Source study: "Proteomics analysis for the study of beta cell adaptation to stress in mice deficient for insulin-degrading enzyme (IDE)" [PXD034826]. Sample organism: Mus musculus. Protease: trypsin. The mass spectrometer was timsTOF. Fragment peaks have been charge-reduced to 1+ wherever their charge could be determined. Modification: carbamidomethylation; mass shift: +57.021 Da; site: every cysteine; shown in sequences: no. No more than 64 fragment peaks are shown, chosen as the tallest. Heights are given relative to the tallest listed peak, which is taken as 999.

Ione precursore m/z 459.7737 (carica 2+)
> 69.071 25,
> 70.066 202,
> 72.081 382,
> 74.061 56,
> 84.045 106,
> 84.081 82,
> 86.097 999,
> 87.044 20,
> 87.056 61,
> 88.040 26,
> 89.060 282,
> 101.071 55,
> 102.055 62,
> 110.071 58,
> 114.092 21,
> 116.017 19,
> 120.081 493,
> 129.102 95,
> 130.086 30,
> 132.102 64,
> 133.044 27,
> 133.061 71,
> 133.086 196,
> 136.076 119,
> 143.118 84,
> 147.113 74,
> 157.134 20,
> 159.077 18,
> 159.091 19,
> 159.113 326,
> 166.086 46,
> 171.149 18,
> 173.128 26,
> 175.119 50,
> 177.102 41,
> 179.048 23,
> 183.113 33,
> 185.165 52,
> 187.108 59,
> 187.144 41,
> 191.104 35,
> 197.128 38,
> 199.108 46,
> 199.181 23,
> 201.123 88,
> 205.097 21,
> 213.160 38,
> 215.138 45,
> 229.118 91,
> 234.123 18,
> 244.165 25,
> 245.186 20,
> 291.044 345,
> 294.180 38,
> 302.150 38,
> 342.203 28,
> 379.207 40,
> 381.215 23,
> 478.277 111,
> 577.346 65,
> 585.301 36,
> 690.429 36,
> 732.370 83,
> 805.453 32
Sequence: LDLVVFGR - high, 85%
Modified residues: none; Formula: C43H71N11O11; Theoretical neutral mass: 917.5335 Da; Backbone bonds with an ion: 6 of 7; Protein: Succinate dehydrogenase [ubiquinone] flavoprotein subunit, mitochondrial (Sdha, Q8K2B3); Observed mass: 917.533 Da; Termini: one end was not made by the enzyme; Order not fixed by the main ion series: F6-G7
Annotated peaks:
> 69.071 25 = unknown,
> 70.066 202 = unknown,
> 72.081 382 = imm(V),
> 74.061 56 = unknown,
> 84.045 106 = unknown,
> 84.081 82 = unknown,
> 86.097 999 = imm(L/I),
> 87.044 20 = unknown,
> 87.056 61 = unknown,
> 88.040 26 = imm(D),
> 89.060 282 = unknown,
> 101.071 55 = unknown,
> 102.055 62 = unknown,
> 110.071 58 = unknown,
> 114.092 21 = unknown,
> 116.017 19 = unknown,
> 120.081 493 = imm(F),
> 129.102 95 = unknown,
> 130.086 30 = unknown,
> 132.102 64 = unknown,
> 133.044 27 = unknown,
> 133.061 71 = unknown,
> 133.086 196 = unknown,
> 136.076 119 = unknown,
> 143.118 84 = unknown,
> 147.113 74 = unknown,
> 157.134 20 = unknown,
> 159.077 18 = unknown,
> 159.091 19 = unknown,
> 159.113 326 = unknown,
> 166.086 46 = unknown,
> 171.149 18 = unknown,
> 173.128 26 = unknown,
> 175.119 50 = y1,
> 177.102 41 = int. FG-CO,
> 179.048 23 = unknown,
> 183.113 33 = unknown,
> 185.165 52 = int. LV-CO,
> 187.108 59 = unknown,
> 187.144 41 = unknown,
> 191.104 35 = unknown,
> 197.128 38 = unknown,
> 199.108 46 = unknown,
> 199.181 23 = unknown,
> 201.123 88 = a2,
> 205.097 21 = int. FG,
> 213.160 38 = int. LV,
> 215.138 45 = unknown,
> 229.118 91 = b2,
> 234.123 18 = unknown,
> 244.165 25 = unknown,
> 245.186 20 = unknown,
> 291.044 345 = unknown,
> 294.180 38 = unknown,
> 302.150 38 = unknown,
> 342.203 28 = b3,
> 379.207 40 = y3,
> 381.215 23 = unknown,
> 478.277 111 = y4,
> 577.346 65 = y5,
> 585.301 36 = unknown,
> 690.429 36 = y6,
> 732.370 83 = unknown,
> 805.453 32 = y7